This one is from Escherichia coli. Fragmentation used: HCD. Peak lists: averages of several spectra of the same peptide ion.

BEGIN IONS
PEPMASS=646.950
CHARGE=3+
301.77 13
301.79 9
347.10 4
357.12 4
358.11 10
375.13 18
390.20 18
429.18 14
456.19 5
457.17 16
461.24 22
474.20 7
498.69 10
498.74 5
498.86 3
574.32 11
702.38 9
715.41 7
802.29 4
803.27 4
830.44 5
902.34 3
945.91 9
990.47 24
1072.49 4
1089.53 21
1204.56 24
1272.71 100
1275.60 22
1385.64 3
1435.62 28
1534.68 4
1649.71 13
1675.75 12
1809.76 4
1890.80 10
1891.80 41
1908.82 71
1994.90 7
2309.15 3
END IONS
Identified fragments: 390.20 (y4), 461.24 (y5 +A), 574.32 (y6 +I), 702.38 (y7 +Q), 830.44 (y8 +Q), 990.47 (y9 +C[Carbamidomethyl]), 1089.53 (y10 +V), 1204.56 (y11 +D), 375.13 (b3 +QMD), 474.20 (b4 +V), 357.12 (b3-H2O), 358.11 (b3-NH3), 456.19 (b4-H2O), 457.17 (b4-NH3)
Best match: QMDVC[Carbamidomethyl]TDVC[Carbamidomethyl]QQIAGGEK (99%)
PTMs: carbamidomethylation on C5 and carbamidomethylation on C9
Elemental formula: C76H127N23O30S3
Intensity explained: 32%